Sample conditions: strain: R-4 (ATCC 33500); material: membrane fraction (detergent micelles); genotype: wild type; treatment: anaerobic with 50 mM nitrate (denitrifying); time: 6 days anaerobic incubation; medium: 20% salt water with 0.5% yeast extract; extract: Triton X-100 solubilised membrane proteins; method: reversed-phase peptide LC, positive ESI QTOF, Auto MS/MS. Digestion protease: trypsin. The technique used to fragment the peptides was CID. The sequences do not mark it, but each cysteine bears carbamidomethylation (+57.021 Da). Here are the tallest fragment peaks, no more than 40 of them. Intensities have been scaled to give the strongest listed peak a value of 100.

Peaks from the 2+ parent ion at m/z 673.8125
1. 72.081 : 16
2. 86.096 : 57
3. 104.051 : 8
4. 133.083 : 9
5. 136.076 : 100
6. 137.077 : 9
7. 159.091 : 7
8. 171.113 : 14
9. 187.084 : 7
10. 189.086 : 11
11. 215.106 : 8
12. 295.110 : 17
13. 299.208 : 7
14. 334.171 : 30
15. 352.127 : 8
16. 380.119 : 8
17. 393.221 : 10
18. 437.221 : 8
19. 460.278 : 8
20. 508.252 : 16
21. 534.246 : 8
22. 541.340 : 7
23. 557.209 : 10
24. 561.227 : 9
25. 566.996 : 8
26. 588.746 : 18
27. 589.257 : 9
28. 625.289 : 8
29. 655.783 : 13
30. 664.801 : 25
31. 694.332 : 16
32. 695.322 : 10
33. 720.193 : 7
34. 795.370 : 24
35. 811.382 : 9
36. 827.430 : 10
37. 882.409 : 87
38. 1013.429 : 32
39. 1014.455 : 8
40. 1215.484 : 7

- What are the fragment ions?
  y3 +AFR at 393.221; y4 +D at 508.252; y5 +W at 694.332; y6 +T at 795.370; y7 +S at 882.409; b2 +LG at 171.113; b3 +Y at 334.171; b5-H2O at 534.246; prec-H2O++ at 664.801; int. ST at 189.086; int. YM at 295.110; immonium L/I at 86.096; immonium M at 104.051; immonium Y at 136.076; immonium W at 159.091

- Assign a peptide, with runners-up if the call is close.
  LGYMSTWDAFR - 0.99

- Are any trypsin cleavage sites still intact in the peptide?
  Zero.

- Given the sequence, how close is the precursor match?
  By calculation the m/z is 673.8135, which means an error of -1.5 ppm.

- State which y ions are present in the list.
  y3, y4, y5, y6 and y7.